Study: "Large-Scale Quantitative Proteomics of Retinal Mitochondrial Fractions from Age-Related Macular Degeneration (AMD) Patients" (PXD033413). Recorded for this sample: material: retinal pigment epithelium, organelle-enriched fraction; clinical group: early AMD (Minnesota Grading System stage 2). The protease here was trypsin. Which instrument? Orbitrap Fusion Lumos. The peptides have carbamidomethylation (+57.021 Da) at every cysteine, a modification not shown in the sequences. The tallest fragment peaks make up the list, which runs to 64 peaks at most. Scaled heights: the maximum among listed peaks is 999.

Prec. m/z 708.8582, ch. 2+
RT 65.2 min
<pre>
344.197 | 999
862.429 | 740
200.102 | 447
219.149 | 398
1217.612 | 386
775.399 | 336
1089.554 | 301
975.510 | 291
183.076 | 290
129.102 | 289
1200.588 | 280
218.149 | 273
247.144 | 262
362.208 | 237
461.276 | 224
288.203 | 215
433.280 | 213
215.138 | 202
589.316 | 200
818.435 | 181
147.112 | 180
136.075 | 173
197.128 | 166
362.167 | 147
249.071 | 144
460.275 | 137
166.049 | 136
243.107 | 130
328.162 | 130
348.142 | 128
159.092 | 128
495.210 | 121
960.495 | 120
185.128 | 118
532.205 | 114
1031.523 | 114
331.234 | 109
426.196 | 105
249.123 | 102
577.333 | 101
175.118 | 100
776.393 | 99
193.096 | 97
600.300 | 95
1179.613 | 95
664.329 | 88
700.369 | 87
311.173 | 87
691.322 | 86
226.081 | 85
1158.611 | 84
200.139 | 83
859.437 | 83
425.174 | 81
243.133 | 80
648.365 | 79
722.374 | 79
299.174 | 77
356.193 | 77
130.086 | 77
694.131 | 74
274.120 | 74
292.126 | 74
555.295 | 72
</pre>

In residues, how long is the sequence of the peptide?
12 residues long.

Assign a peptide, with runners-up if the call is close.
AQQNLSWEEIAK 99%

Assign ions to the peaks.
{"y1-H2O": 129.102, "y1-NH3": 130.086, "y1": 147.112, "imm(W)": 159.092, "b2-NH3": 183.076, "int(IA)": 185.128, "b2": 200.102, "y2-H2O": 200.139, "int(EI-CO)": 215.138, "y2": 218.149, "int(QN)": 243.107, "int(EI)": 243.133, "int(SW)": 274.120, "b3": 328.162, "y3": 331.234, "int(QNL)": 356.193, "b4-NH3": 425.174, "y4": 460.275, "int(SWEE)": 532.205, "y5": 589.316, "y10-H2O++": 600.300, "y11-H2O++": 664.329, "y6": 775.399, "y7": 862.429, "y8": 975.510, "y9": 1089.554, "y10-NH3": 1200.588, "y10": 1217.612}

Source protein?
2-methoxy-6-polyprenyl-1,4-benzoquinol methylase, mitochondrial (COQ5, Q5HYK3), residues 142 to 153.

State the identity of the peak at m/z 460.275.
That peak, m/z 460.275, is y4: the last 4 residues (EIAK), charge 1+.

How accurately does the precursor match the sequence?
The calculated m/z is 708.8595, so the error is -1.9 ppm.

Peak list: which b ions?
b2 and b3.